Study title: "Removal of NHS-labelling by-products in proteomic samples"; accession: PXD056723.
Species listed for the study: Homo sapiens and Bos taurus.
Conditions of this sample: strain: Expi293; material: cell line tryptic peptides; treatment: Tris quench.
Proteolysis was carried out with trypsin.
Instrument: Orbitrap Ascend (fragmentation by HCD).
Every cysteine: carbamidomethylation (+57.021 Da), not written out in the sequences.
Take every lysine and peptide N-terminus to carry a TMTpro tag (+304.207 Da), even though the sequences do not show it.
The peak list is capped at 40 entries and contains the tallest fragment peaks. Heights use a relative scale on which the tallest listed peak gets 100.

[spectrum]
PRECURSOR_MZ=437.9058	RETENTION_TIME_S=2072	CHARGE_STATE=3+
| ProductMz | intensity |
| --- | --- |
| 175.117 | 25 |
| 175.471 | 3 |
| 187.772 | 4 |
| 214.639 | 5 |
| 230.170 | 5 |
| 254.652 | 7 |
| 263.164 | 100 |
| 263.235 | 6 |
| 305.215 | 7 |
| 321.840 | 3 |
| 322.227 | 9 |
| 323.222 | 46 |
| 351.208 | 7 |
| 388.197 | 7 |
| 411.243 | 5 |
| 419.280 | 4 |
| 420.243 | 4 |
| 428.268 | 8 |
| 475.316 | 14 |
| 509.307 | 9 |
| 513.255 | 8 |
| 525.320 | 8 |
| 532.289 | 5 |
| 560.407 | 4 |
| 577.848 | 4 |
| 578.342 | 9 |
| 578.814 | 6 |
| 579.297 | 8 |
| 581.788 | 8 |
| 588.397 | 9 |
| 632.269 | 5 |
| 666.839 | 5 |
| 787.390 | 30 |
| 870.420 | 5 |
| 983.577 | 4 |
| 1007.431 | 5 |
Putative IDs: {"GFYDPPRR": "firm, 98%"}
Calculated monoisotopic mass: 1310.7056 Da
Mass error: -7.6 ppm
Share of listed intensity explained: 49%
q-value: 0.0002
Order not fixed by the main ion series: G1-F2, Y3-D4, P6-R7
What each peak is:
  175.12 y1
  214.64 y3^2
  254.65 y4-NH3^2
  263.16 y4^2
  411.24 y3-NH3
  428.27 y3
  509.31 b2
  525.32 y4
  787.39 b4